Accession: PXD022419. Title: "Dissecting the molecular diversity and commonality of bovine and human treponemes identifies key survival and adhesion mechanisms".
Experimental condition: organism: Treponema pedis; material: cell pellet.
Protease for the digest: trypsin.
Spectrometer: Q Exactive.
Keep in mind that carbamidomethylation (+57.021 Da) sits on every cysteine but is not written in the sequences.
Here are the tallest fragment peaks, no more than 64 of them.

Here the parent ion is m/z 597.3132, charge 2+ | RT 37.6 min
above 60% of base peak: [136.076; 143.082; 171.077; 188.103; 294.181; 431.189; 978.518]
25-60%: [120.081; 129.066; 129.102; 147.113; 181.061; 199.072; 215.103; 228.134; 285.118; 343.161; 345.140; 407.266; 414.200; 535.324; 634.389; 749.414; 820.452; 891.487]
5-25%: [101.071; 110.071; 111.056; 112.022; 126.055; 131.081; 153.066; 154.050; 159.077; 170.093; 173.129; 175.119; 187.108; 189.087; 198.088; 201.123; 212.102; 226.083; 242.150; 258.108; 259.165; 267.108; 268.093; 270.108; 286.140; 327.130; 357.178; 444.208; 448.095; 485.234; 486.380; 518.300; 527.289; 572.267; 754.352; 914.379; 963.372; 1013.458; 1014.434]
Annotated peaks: y1+ (147.11), y2+ (294.18), y3+ (407.27), y4+ (535.32), y5+ (634.39), y6+ (749.41), y7+ (820.45), y8+ (891.49), y9+ (978.52), y1-H2O+ (129.10), y4-NH3+ (518.30), b2-H2O+ (198.09), b2-NH3+ (199.07), b3-H2O+ (285.12), a2+ (188.10), int AAD (258.11), int ADV (286.14), int DVQ (343.16), int SAAD (345.14), int AADV (357.18), immonium Q (101.07), immonium F (120.08)
Putative peptide: NTSAADVQIFK, 0.99
Error: +2.5 ppm; Intensity explained: 48%; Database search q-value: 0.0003; Protein: Heptaprenyl diphosphate synthase component II (TPE_1244, S6A8F5); Location: 3-13; Observed mass: 1192.612 Da